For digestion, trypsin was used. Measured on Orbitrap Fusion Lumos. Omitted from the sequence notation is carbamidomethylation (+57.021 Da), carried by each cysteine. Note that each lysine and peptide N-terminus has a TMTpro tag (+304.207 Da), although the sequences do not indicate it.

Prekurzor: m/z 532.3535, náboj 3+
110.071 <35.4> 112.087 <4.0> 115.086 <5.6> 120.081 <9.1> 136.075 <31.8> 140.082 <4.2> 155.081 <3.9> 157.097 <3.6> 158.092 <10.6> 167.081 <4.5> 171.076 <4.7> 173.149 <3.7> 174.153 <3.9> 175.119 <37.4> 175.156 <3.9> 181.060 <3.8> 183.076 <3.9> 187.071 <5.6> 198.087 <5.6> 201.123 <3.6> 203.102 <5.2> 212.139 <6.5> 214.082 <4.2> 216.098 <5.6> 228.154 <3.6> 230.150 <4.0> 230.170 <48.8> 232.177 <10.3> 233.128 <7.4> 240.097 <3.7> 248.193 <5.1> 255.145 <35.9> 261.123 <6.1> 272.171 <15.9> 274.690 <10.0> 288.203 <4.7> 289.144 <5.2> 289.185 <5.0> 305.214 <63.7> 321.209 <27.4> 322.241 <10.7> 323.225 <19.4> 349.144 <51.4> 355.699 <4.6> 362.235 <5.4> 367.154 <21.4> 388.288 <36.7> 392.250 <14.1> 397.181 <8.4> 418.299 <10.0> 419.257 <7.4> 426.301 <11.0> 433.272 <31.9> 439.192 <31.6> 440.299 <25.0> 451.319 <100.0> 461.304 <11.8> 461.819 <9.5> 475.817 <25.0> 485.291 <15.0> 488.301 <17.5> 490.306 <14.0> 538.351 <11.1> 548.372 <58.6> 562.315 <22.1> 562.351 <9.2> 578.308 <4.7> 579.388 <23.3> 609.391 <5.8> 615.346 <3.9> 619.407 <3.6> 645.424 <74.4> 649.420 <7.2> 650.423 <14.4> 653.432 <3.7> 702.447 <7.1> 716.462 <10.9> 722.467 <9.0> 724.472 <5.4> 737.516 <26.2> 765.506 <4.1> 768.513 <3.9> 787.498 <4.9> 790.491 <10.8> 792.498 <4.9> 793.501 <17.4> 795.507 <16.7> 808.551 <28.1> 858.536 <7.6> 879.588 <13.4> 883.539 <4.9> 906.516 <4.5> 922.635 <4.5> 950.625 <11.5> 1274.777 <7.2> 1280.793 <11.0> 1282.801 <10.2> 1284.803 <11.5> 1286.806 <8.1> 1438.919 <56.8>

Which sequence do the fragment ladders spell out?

The precursor appears at m/z 532.3535 with charge 3+; its neutral mass is 1594.039 Da.

y series from the C-terminal end, starting value H2O + H+ (19.018):
y1 451.319: +432.301 = K(+304.21)
y2 548.372: +97.053 = P
y3 645.424: +97.052 = P
y4 716.462: +71.038 = A
y5 787.498: +71.036 = A
y6 858.536: +71.038 = A
Step from the final y ion to the whole peptide (MH+): 736.51 = K(+304.21) with the terminal +304.21

b series, N-terminal residue first, counted from a proton (1.007):
b1 737.516: +736.509 = K(+304.21) with the terminal +304.21
b2 808.551: +71.035 = A
b3 879.588: +71.037 = A
b4 950.625: +71.037 = A
Last b ion to MH+ minus water: 626.41 = an unread stretch

Spectrum assigned to KAAAPPK (calc. 1594.039 Da).

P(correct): 0.99
Labelled peaks: 274.69 [y2 2+], 305.21 [whole tag], 440.30 [b3 2+], 451.32 [y1], 475.82 [b4 2+], 548.37 [y2], 645.42 [y3], 716.46 [y4], 737.52 [b1], 787.50 [y5], 808.55 [b2], 858.54 [y6], 879.59 [b3], 922.64 [a4], 950.63 [b4]